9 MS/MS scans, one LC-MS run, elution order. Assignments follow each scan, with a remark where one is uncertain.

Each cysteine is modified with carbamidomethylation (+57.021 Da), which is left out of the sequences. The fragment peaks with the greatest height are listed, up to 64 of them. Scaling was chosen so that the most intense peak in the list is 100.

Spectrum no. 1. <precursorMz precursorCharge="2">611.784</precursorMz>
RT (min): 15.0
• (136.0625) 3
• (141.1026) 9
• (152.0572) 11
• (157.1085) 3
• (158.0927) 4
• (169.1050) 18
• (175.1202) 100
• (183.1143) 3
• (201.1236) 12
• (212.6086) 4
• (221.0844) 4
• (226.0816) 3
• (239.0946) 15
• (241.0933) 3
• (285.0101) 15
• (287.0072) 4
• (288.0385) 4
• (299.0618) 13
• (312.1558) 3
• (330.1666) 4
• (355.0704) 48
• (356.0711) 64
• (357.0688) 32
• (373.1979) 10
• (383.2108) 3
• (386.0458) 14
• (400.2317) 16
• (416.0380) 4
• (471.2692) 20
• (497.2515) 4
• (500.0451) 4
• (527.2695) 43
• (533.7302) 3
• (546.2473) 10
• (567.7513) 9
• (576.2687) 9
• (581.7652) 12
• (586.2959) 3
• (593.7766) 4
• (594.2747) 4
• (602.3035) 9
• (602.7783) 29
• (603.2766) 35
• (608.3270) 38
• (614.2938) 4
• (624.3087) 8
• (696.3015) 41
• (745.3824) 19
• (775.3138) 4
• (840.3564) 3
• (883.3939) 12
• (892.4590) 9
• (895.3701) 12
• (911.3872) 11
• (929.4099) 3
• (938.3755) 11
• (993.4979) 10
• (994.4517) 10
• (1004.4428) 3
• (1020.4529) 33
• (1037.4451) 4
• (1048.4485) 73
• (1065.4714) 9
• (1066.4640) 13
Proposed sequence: APVYQDGSAHR plus a sodium ion in place of a proton (+21.982 Da), site not determined, 85% / none of these, 15%
Fragment assignments:
a2 141.1026
y1-H2O 157.1085
y1-NH3 158.0927
y1 175.1202
y3 383.2108
y5 527.2695
y10-NH3 2+ 567.7513
y10 2+ 576.2687
p-H2O 2+ 602.7783
p-NH3 2+ 603.2766
b6 696.3015
y7-NH3 775.3138
b8 840.3564
a9 883.3939
b9 911.3872
y8-NH3 938.3755
a10 1020.4529
y9-NH3 1037.4451
b10 1048.4485

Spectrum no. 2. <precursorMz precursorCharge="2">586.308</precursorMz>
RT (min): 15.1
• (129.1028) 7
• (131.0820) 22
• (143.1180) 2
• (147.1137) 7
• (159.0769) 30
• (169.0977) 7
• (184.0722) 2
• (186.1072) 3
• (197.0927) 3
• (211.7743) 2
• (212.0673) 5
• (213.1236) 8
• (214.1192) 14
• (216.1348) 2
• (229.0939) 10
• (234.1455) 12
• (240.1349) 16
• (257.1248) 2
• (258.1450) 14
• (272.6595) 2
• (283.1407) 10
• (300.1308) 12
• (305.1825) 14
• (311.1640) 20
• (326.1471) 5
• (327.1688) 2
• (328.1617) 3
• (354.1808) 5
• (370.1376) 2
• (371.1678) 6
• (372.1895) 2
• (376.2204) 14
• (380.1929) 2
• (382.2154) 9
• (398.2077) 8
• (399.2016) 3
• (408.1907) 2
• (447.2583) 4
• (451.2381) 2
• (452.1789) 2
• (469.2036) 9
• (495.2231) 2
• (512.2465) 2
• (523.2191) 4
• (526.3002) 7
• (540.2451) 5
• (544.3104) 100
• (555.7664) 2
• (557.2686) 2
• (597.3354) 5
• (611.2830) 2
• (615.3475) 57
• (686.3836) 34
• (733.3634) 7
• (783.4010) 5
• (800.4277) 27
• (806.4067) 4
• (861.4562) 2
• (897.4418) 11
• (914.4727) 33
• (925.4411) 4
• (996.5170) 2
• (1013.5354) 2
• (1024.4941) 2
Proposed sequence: SAVNNAAPAAASK, 99%
Cleavages seen: 11 of 12
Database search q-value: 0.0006
Protein: Succinate dehydrogenase flavoprotein subunit (sdhA, Q57AZ4)
Taxon: Brucella abortus
Fragment assignments:
y1-H2O 129.1028
a2 131.0820
y1 147.1137
b2 159.0769
int. AP 169.0977
int. VN 214.1192
y2-H2O 216.1348
int. NN 229.0939
y2 234.1455
b3-H2O 240.1349
int. NAA 257.1248
b3 258.1450
y6 2+ 272.6595
int. NNA 300.1308
y3 305.1825
int. VNN 328.1617
b4-H2O 354.1808
int. NNAA 371.1678
b4 372.1895
y4 376.2204
int. PAAAS 398.2077
int. AVNN 399.2016
y5 447.2583
b5-NH3 469.2036
y6-H2O 526.3002
b6-NH3 540.2451
y6 544.3104
b6 557.2686
y7-H2O 597.3354
b7-NH3 611.2830
y7 615.3475
y8 686.3836
y9-NH3 783.4010
y9 800.4277
y10-NH3 897.4418
y10 914.4727
y11-NH3 996.5170
y11 1013.5354

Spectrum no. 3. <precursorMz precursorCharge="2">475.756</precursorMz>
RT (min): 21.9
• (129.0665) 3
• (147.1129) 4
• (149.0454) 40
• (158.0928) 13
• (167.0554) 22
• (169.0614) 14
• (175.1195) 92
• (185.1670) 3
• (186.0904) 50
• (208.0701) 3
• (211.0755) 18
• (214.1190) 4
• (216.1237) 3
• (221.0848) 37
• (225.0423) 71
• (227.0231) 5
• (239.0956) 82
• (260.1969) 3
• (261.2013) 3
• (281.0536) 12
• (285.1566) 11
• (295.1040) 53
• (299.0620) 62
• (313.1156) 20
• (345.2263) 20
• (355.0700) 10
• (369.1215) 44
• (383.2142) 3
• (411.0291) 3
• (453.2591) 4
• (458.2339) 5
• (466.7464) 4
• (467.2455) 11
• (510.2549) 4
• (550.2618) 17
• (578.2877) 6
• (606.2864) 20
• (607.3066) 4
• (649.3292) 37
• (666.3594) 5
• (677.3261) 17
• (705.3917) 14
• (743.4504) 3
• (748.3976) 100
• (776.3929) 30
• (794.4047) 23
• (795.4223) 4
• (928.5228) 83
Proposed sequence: GQVVAEAVR + a sodium ion in place of a proton (+21.982 Da) (site open), 90%
Protein: DUF883 domain-containing protein (BruAb1_1188, Q57CV8)
Taxon: Brucella abortus
Fragment assignments:
a2 158.0928
b2-NH3 169.0614
y1 175.1195
b2 186.0904
b3 285.1566
y3 345.2263
y7 2+ 383.2142
p-H2O 2+ 466.7464
p-NH3 2+ 467.2455
y5-NH3 550.2618
b6 606.2864
y6-NH3 649.3292
y6 666.3594
b7 677.3261
y7-NH3 748.3976
b8 776.3929

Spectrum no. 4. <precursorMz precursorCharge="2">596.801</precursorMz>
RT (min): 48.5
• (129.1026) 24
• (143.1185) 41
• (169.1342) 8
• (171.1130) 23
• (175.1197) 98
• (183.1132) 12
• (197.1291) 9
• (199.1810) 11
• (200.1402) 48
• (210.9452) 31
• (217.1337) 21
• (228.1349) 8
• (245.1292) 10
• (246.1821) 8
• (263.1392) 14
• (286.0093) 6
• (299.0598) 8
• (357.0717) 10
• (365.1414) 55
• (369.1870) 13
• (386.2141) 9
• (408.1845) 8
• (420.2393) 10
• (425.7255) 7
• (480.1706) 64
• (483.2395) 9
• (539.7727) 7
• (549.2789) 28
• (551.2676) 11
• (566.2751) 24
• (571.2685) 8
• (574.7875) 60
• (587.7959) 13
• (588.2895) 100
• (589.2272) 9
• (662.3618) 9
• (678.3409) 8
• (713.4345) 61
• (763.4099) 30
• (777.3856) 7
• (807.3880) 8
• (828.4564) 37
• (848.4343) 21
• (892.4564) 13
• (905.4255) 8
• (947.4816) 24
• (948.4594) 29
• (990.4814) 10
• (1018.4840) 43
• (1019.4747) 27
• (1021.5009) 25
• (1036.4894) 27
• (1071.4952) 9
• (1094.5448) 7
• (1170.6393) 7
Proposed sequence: NLDDLITPNR with a sodium ion in place of a proton (+21.982 Da); the site is not settled, 90%
Protein: NADH-quinone oxidoreductase subunit D (nuoD, Q57DU8)
Taxon: Brucella abortus
Fragment assignments:
y1 175.1197
a2 200.1402
b2 228.1349
b3 365.1414
y3-NH3 369.1870
y3 386.2141
b4 480.1706
y8 2+ 483.2395
y9 2+ 539.7727
p-H2O 2+ 587.7959
p-NH3 2+ 588.2895
y6 713.4345
b7 807.3880
y7 828.4564
b9 1018.4840

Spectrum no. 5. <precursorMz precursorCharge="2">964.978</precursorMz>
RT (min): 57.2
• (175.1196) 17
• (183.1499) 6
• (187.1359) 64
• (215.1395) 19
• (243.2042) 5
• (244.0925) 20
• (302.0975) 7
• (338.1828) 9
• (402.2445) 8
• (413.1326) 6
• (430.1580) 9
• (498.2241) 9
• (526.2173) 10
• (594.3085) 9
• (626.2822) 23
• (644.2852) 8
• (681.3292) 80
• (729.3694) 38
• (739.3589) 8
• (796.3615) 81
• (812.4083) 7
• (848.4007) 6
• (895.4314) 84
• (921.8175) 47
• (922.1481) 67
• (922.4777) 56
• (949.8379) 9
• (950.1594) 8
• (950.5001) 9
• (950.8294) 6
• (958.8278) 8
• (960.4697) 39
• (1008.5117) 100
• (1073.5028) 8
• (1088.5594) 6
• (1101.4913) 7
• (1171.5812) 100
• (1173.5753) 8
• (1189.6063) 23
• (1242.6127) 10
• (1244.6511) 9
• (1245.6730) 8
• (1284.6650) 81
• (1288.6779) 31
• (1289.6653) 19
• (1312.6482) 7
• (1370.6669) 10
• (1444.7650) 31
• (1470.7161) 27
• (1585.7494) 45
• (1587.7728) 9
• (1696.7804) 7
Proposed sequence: TLQDGELYLVDSGAQYR with an M+1 precursor, 99%
Cleavages seen: 12 of 16
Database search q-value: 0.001
Protein: Aminopeptidase P (BruAb1_1413, Q57C91)
Taxon: Brucella abortus
Fragment assignments:
y1 175.1196
b2 215.1395
int. QD 244.0925
int. DGE 302.0975
y2 338.1828
int. QDGE 430.1580
b5-NH3 498.2241
y5 594.3085
b6-H2O 626.2822
b6 644.2852
y6 681.3292
b7-H2O 739.3589
y7 796.3615
y15-H2O 2+ 848.4007
y8 895.4314
y9 1008.5117
y10 1171.5812
y11 1284.6650
y13 1470.7161
y14 1585.7494
y15-NH3 1696.7804

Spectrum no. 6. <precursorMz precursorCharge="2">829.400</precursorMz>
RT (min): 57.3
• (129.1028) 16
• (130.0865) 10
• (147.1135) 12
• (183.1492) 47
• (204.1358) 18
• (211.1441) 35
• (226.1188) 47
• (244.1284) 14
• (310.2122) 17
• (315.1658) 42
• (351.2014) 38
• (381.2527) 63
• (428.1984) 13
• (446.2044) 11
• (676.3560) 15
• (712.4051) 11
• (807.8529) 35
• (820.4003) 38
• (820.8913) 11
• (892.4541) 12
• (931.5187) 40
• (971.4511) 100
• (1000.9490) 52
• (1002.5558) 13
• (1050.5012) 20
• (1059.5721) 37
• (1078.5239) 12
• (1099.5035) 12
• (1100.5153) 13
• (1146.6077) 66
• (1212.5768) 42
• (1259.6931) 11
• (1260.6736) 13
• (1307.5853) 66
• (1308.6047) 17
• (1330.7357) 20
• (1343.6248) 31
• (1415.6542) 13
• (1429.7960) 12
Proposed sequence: GSVAMLQPELSGDFGK with a sodium ion in place of a proton (+21.982 Da); the site is not settled, 90%
Protein: Pyruvate, phosphate dikinase (ppdK, Q57EM2)
Taxon: Brucella abortus
Fragment assignments:
y1-H2O 129.1028
y1-NH3 130.0865
y1 147.1135
y2 204.1358
b3-H2O 226.1188
b3 244.1284
b4 315.1658
y3 351.2014
b5-H2O 428.1984
b5 446.2044
p-H2O 2+ 820.4003
p-NH3 2+ 820.8913
y9 971.4511
y10 1099.5035
y10 iso1 1100.5153
y11 1212.5768
b13 1307.5853
y12 1343.6248

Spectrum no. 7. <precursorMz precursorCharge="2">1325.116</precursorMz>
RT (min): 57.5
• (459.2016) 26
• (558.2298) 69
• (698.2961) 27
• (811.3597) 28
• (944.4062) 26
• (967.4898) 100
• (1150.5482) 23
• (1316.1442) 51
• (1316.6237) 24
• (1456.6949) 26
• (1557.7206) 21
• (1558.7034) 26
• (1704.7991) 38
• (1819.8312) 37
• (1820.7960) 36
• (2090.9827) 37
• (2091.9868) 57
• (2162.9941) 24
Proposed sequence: AYDHAGTIDFTSSSLDTETGTFGVR with an M+1 precursor, 90%
Cleavages seen: 6 of 24
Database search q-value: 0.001
Protein: HlyD family secretion protein (BruAb1_0317, Q57F67)
Taxon: Brucella abortus
Fragment assignments:
b5 558.2298
b7-H2O 698.2961
b8-H2O 811.3597
b9 944.4062
y9 967.4898
y14 1456.6949
y15 1557.7206
y16 1704.7991
y17 1819.8312
y20 2090.9827
y20 iso1 2091.9868

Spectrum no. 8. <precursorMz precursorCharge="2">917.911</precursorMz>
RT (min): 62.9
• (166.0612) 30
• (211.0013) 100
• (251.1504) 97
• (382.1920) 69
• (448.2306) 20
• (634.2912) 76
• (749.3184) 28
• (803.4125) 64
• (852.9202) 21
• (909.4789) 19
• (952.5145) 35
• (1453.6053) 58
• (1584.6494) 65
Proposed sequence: IHMFDVDLDN(+0.98)GESWR, 90%
Cleavages seen: 5 of 14
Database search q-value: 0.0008
Protein: Carbon-nitrogen hydrolase family protein (BruAb1_1854, Q57B17)
Taxon: Brucella abortus
Fragment assignments:
b2 251.1504
b3 382.1920
y3 448.2306
y5 634.2912
y6 749.3184
y12 1453.6053
y13 1584.6494

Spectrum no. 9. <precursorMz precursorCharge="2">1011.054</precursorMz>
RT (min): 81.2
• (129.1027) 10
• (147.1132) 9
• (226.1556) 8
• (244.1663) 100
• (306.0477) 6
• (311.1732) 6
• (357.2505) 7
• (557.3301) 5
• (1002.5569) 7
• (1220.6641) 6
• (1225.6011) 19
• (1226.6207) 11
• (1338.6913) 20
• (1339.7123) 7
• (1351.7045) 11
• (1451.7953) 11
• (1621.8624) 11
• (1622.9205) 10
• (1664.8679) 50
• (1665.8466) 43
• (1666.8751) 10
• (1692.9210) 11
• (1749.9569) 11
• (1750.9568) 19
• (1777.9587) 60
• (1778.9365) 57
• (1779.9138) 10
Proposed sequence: VN(+0.98)VSQTAQTPLHTSAKLPK, 50% / none of these, 50%
Fragment assignments:
y1-H2O 129.1027
y1 147.1132
y2-H2O 226.1556
y2 244.1663
y3 357.2505
b16 1664.8679
a17 1749.9569
a17 iso1 1750.9568
b17 1777.9587

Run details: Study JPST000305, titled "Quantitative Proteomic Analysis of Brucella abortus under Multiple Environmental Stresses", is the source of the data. Taxon: Brucella abortus. Experimental condition: strain: 104-M; material: cells. The proteins had been digested by trypsin. Source instrument: Q Exactive.